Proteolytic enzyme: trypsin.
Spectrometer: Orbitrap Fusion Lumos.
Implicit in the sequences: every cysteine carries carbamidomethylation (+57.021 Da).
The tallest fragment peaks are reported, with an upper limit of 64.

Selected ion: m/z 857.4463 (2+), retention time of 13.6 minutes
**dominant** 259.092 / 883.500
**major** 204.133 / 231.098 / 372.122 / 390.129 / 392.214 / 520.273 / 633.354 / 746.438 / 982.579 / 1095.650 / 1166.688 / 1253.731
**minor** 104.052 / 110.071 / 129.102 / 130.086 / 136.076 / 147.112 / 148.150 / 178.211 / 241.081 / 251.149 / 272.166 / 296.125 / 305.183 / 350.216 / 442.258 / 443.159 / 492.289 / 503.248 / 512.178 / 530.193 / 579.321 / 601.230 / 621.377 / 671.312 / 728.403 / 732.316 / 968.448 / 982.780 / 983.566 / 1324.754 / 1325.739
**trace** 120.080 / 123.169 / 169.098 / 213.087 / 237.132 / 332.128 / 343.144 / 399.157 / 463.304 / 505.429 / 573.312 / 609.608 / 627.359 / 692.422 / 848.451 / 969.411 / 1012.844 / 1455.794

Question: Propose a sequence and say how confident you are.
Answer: EEMASALVHILQSTGK
Chance of being right: 99%

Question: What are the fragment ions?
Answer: y8 at 883.500, b2 at 259.092, y6 at 633.354, y9 at 982.579, b3-H2O at 372.122, y12 at 1253.731, y7 at 746.438, y4 at 392.214, y2 at 204.133, y11 at 1166.688, b3 at 390.129, a2 at 231.098, y10 at 1095.650, y5 at 520.273, y13 at 1324.754, immonium M at 104.052, b2-H2O at 241.081, y5-NH3 at 503.248, b9 at 968.448, y14++ at 728.403, b4-H2O at 443.159, internal-LVH at 350.216, immonium H at 110.071, y1-NH3 at 130.086, y1 at 147.112, y1-H2O at 129.102, y8++ at 442.258, b6-H2O at 601.230, internal-HILQ at 492.289, b5-H2O at 530.193, b7 at 732.316, y3 at 305.183, internal-HI at 251.149, precursor-H2O++ at 848.451, y14 at 1455.794, internal-EMA at 332.128, y12++ at 627.359, internal-LVHI at 463.304, internal-VH at 237.132

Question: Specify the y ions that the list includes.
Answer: y1, y2, y3, y4, y5, y6, y7, y8, y9, y10, y11, y12, y13 and y14.

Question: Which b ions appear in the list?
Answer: b2, b3, b7 and b9.

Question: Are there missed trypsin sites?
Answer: There are none.

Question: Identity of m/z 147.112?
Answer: m/z 147.112 is y1: the last residue (K), charge 1+.